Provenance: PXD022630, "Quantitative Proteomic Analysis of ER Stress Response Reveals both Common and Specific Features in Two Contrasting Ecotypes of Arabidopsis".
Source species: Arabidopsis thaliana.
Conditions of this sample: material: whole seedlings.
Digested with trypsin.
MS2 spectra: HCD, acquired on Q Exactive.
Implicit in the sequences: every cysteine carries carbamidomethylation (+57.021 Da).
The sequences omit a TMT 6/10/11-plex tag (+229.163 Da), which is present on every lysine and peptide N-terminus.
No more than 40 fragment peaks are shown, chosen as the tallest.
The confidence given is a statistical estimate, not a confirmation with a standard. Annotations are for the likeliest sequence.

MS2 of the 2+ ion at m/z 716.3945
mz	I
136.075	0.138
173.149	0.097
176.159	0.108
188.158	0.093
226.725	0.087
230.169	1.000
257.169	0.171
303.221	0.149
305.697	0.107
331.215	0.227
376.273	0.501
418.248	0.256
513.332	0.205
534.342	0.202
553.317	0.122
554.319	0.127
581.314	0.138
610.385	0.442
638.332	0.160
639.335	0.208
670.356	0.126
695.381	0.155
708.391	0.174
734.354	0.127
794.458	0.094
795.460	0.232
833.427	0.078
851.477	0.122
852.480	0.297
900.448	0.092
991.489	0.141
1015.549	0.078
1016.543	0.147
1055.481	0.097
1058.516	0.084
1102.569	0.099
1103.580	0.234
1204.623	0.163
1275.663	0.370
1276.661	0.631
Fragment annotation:
mz,ion
376.27,y1+ +K
534.34,y3+ +GT
794.46,y5+ +PY
851.48,y6+ +G
331.22,b1+ +T
418.25,b2+ +S
581.31,b3+ +Y
638.33,b4+ +G
303.22,a1+
553.32,a3+
136.08,immonium Y
230.17,whole tag
Peptide candidates: {"TSYGPYGTK": 0.99}
Precursor error: -4.7 ppm | Share of listed intensity explained: 38% | Bond coverage: 6 of 8 | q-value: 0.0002 | Order taken from the database: P5-Y6, G7-T8